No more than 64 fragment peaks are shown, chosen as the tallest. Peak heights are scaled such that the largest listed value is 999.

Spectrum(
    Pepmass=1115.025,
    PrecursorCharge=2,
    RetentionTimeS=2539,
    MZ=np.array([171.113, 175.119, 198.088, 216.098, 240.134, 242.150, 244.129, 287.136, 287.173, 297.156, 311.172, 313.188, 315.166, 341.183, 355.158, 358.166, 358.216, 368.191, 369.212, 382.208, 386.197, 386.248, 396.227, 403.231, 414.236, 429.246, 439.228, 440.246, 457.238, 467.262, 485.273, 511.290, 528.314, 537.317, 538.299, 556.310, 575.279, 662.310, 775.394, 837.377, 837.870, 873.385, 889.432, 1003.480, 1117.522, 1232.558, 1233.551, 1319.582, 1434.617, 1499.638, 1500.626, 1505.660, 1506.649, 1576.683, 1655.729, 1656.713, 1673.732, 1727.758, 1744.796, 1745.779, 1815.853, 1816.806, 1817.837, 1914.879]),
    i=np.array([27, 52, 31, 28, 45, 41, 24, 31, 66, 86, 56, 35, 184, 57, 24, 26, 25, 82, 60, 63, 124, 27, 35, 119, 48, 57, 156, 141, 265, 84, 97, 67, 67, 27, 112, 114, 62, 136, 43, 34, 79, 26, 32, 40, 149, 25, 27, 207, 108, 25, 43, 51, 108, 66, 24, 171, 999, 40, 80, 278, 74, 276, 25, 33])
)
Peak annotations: 175.12 = y1, 403.23 = y3, 575.28 = y5, 662.31 = y6, 775.39 = y7, 889.43 = y8, 1003.48 = y9, 1117.52 = y10, 1232.56 = y11, 1319.58 = y12, 1434.62 = y13, 1505.66 = y14, 1576.68 = y15, 1673.73 = y16, 837.38 = y16++, 1914.88 = y19, 244.13 = b3, 315.17 = b4, 414.24 = b5, 485.27 = b6, 556.31 = b7, 1655.73 = y16-H2O, 1656.71 = y16-NH3, 1727.76 = y17-NH3, 297.16 = b4-H2O, 396.23 = b5-H2O, 467.26 = b6-H2O, 538.30 = b7-H2O, 287.17 = a4, 528.31 = a7, 171.11 = internal AV, 198.09 = internal GSA-H2O, 216.10 = internal GSA, 240.13 = internal AAP, 242.15 = internal AVA, 311.17 = internal AAPA, 313.19 = internal AVAA, 1233.55 = y11 isotope
Ranking:
  VGSAVAAPAADSDNNNLSGDLDR, probability 0.99
Molecular formula: C89H145N29O38
Calculated monoisotopic mass: 2228.0305 Da
Intensity explained: 62%
Bond coverage: 18 of 22
Organism: Sordaria macrospora

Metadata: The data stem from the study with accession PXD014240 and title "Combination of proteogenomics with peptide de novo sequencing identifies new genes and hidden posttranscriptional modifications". Sample origin: Sordaria macrospora. Digestion of the proteins employed trypsin.